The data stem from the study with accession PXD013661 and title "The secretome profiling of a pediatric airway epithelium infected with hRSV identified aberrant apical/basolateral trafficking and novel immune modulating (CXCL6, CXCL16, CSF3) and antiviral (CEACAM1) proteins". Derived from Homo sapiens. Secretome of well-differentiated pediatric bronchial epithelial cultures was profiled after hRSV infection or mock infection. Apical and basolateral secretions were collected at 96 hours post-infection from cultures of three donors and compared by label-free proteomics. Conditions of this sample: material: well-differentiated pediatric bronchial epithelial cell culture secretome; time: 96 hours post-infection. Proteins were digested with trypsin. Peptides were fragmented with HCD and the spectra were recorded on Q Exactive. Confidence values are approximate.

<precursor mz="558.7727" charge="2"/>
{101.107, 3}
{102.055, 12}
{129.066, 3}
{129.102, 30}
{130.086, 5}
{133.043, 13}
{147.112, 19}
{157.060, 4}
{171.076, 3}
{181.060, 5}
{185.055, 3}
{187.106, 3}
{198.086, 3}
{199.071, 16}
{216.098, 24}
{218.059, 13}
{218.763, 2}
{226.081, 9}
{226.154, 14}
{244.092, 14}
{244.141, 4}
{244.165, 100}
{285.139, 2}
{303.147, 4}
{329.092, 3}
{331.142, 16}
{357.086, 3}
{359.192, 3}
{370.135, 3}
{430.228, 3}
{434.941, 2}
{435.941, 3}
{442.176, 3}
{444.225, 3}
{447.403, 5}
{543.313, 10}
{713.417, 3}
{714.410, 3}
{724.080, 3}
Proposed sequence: NEC[Carbamidomethyl]GILADPK (secure)
Chemical formula: C46H77N13O17S
Matched intensity: 78%
Bonds covered: 7 of 9
Protein match: IgGFc-binding protein (FCGBP, Q9Y6R7)
Position in protein: 1063-1072
Species: Homo sapiens
Matched peaks: 147.112 = y1 +K; 244.165 = y2 +P; 359.192 = y3 +D; 430.228 = y4 +A; 543.313 = y5 +L; 713.417 = y7 +GI; 244.092 = b2 +NE; 129.102 = y1-H2O; 130.086 = y1-NH3; 226.154 = y2-H2O; 226.081 = b2-H2O; 216.098 = a2; 218.059 = internal C[Carbamidomethyl]G; 331.142 = internal C[Carbamidomethyl]GI; 444.225 = internal C[Carbamidomethyl]GIL; 101.107 = immonium K; 102.055 = immonium E; 133.043 = immonium C(cam)